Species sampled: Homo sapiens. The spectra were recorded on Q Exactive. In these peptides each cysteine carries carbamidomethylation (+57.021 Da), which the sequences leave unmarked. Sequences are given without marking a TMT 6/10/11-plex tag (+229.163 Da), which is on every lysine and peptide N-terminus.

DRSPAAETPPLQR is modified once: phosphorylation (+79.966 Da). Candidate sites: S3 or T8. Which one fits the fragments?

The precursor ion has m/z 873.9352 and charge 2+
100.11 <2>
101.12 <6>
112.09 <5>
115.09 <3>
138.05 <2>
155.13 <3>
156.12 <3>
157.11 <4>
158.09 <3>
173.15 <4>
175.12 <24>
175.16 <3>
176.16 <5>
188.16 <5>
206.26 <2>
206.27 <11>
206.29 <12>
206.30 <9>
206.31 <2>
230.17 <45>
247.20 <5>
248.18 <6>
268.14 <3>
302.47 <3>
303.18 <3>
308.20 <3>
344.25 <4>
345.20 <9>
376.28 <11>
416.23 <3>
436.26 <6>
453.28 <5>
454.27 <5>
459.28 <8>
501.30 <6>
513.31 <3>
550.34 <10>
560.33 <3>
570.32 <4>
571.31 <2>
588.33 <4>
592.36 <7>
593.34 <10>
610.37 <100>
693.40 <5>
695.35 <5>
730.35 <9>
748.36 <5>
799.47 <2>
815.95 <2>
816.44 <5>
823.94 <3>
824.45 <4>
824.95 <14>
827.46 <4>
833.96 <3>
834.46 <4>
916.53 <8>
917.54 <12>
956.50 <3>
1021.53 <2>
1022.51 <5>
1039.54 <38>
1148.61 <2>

T8 is the modified position, so the peptide reads DRSPAAET[Phospho]PPLQR. Placement on T8 fits b_3+ at 588.33, b_6+ at 827.46 and b_7+ at 956.50; placement on S3 does not.

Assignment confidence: fairly high
Fragment assignments:
- 175.12: y_1+ +R
- 303.18: y_2+ +Q
- 513.31: y_4+ +PL
- 610.37: y_5+ +P
- 345.20: b_1+ +D
- 501.30: b_2+ +R
- 588.33: b_3+ +S
- 827.46: b_6+ +PAA
- 956.50: b_7+ +E
- 157.11: y_1-H2O+
- 158.09: y_1-NH3+
- 593.34: y_5-NH3+
- 693.40: y_6-H3PO4+
- 1148.61: y_11-H3PO4+
- 570.32: b_3-H2O+
- 571.31: b_3-NH3+
- 1039.54: b_8-H3PO4+
- 560.33: a_3+
- 799.47: a_6+
- 824.95: precursor-H3PO4++
- 308.20: internal PPL
- 436.26: internal PPLQ
- 112.09: imm(R-NH3)
- 230.17: tag ion